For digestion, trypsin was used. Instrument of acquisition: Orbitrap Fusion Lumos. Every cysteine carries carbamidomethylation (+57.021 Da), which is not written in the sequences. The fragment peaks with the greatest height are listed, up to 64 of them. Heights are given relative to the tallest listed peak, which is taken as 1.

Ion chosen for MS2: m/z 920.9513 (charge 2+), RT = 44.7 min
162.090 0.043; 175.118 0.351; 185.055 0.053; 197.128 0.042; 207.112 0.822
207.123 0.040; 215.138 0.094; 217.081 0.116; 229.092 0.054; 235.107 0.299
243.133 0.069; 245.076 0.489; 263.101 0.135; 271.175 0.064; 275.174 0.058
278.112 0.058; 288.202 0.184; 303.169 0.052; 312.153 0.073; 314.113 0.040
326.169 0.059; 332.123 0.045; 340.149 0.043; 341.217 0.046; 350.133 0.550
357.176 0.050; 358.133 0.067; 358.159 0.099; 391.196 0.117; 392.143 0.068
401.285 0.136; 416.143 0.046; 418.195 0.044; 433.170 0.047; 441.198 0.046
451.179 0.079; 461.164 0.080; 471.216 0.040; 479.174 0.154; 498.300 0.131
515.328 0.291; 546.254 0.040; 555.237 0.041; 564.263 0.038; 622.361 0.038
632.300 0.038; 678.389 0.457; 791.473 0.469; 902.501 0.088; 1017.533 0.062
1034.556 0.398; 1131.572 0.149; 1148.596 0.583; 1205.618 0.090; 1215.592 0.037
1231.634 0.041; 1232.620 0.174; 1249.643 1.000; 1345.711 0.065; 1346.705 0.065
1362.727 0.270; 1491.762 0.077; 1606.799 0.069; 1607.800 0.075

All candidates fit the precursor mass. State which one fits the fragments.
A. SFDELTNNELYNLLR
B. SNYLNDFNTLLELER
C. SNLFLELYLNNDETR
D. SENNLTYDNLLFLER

It is A, SFDELTNNELYNLLR. A count of matched b and y ions gives 15 for A, 2 for B, 1 for C and 2 for D.

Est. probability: 0.99
Assigned peaks: 175.12 y1, 197.13 int. LT-H2O, 207.11 a2, 215.14 int. LT, 217.08 int. DE-CO, 229.09 int. NN, 235.11 b2, 243.13 int. EL, 245.08 int. DE, 263.10 int. FD, 271.18 y2-NH3, 278.11 int. YN, 288.20 y2, 332.12 b3-H2O, 340.15 int. DEL-H2O, 341.22 int. NLL, 350.13 b3, 357.18 int. NEL, 358.13 int. NNE, 358.16 int. DEL, 391.20 int. LYN, 392.14 int. FDE, 401.29 y3, 451.18 a4, 461.16 b4-H2O, 471.22 int. NNEL, 479.17 b4, 498.30 y4-NH3, 515.33 y4, 678.39 y5, 791.47 y6, 902.50 y7-H2O, 1017.53 y8-NH3, 1034.56 y8, 1131.57 y9-NH3, 1148.60 y9, 1231.63 y10-H2O, 1232.62 y10-NH3, 1249.64 y10, 1345.71 y11-NH3, 1346.71 y11-NH3 M+1, 1362.73 y11, 1491.76 y12, 1606.80 y13, 1607.80 y13 M+1